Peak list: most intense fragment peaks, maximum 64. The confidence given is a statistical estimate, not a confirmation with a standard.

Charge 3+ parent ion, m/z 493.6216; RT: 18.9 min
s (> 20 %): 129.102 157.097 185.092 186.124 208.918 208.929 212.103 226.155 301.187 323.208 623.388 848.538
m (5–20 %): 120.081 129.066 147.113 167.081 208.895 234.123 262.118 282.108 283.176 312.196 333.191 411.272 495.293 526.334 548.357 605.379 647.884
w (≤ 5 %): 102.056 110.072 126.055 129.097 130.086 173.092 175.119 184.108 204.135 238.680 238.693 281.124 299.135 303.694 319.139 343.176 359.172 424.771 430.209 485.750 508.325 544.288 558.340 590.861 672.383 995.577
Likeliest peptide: SPNFGKPKPPKPGK, probability 99%
Formula: C69H111N19O17 | Explained intensity: 65% | Order not fixed by the main ion series: S1-P2, F4-K6, P7-K8, P10-K11
Assignments:
immonium F 120.081
y1-H2O 129.102
y1-NH3 130.086
y1 147.113
a2 157.097
b2-H2O 167.081
b2 185.092
y2-H2O 186.124
y2 204.135
b3-H2O 281.124
b3-NH3 282.108
y3-H2O 283.176
b3 299.135
y3 301.187
y6++ 312.196
NFG internal 319.139
PKP internal 323.208
FGK internal 333.191
PNF internal 359.172
y4-H2O 411.272
y8++ 424.771
y5 526.334
PNFGK internal 544.288
PKPPK internal 548.357
y11++ 590.861
y6 623.388
y12++ 647.884
y8 848.538

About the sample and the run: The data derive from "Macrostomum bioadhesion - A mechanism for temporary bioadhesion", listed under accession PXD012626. The analysed material came from Macrostomum lignano. The sample: strain: DV1; material: tail tissue; extract: deglycosylated. Enzymatic digestion was performed using trypsin. The measurements used Q Exactive as the mass spectrometer and HCD for fragmentation.